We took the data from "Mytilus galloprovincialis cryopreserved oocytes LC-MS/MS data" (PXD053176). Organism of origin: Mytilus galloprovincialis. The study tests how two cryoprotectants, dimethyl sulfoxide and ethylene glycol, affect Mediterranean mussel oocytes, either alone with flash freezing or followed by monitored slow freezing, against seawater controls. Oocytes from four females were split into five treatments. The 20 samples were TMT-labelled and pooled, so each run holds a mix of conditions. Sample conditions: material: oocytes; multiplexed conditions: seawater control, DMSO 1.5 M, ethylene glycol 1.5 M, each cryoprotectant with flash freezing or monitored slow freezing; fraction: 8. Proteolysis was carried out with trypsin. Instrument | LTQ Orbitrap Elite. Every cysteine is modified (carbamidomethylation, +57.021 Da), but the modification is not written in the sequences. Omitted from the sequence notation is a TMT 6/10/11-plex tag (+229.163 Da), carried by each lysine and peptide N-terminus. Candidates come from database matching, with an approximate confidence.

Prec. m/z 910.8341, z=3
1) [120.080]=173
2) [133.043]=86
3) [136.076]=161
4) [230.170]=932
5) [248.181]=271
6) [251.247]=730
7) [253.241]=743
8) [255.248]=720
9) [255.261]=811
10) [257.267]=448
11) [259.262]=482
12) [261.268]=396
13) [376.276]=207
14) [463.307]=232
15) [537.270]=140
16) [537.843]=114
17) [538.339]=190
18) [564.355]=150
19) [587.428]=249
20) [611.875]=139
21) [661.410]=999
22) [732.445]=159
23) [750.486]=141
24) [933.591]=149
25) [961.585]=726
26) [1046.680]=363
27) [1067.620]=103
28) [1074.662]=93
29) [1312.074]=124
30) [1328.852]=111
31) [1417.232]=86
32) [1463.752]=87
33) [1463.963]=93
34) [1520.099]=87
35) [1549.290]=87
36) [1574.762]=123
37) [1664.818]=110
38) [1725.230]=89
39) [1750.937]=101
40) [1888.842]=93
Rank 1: KYPNIFAIGDCFNAPTSK
Reliability: near certain
Modifications: only the fixed ones | Calculated mass: 2729.4819 Da | Precursor error: -0.5 ppm | Intensity explained: 44% | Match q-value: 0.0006 | Species: Mytilus galloprovincialis | Neutral mass: 2729.480 Da | Order not shown by the fragments: P3-N4, F6-N13
Peaks accounted for: immonium F 120.080, immonium C(cam) 133.043, immonium Y 136.076, tag ion 230.170, y1 376.276, y2 463.307, b5^2+ 537.843, y3 564.355, b1 587.428, y4 661.410, y5 732.445, b2 750.486, a4 933.591, b4 961.585, a5 1046.680, b5 1074.662